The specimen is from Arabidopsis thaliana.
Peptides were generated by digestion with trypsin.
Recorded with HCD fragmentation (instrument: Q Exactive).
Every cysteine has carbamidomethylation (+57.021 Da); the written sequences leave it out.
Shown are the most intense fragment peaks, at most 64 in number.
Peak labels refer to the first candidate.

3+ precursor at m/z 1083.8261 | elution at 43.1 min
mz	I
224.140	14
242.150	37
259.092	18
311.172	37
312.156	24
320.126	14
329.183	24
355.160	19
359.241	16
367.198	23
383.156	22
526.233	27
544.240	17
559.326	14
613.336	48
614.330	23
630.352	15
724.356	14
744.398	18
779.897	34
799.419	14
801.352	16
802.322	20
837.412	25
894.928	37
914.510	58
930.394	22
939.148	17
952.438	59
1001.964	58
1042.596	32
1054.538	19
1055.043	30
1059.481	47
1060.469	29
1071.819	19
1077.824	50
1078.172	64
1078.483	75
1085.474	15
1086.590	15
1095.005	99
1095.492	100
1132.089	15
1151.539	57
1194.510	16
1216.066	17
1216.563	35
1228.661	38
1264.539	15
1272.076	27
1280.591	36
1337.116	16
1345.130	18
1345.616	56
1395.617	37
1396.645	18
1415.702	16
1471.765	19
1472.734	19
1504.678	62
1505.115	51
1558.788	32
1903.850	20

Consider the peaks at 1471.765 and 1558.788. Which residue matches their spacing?
Delta = 87.023; match: serine (S) (residue mass 87.032).

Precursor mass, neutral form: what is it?
Using (m/z − 1.00728) × 3, the mass is 3248.456 Da.

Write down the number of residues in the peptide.
It contains 31 residues.

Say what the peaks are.
b2-H2O (224.140), b2 (242.150), int EE (259.092), b3-H2O (311.172), b3-NH3 (312.156), int SMT (320.126), b3 (329.183), y3 (359.241), b5-NH3 (544.240), y5 (559.326), y6-NH3 (613.336), y6 (630.352), y7 (744.398), y16 2+ (779.897), b7-H2O (801.352), b7-NH3 (802.322), y17 2+ (837.412), y18 2+ (894.928), y9 (914.510), b8-H2O (930.394), y19 2+ (952.438), y20 2+ (1001.964), y10 (1042.596), y21 2+ (1059.481), precursor-H2O 3+ (1077.824), precursor-NH3 3+ (1078.172), y22 2+ (1095.005), y23 2+ (1151.539), y24 2+ (1216.066), y24 2+ isotope (1216.563), y12 (1228.661), y25-NH3 2+ (1272.076), y25 2+ (1280.591), y26 2+ (1345.130), y27 2+ (1395.617), y15 (1471.765), y29 2+ (1504.678), y16 (1558.788), y19 (1903.850)

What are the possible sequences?
QLSMTEEEIADVDDDSGGEGEKGLNAAEALR
Certainty: almost certain, 99%

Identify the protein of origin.
(thale cress) hypothetical protein (At1g71080, A0A178WMK6), residues 231 to 261.

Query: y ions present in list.
y3, y5, y6, y7, y9, y10, y12, y15, y16, y17, y18, y19, y20, y21, y22, y23, y24, y25, y26, y27 and y29.

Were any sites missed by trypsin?
The peptide has 1, after K22.

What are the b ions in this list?
b2 and b3.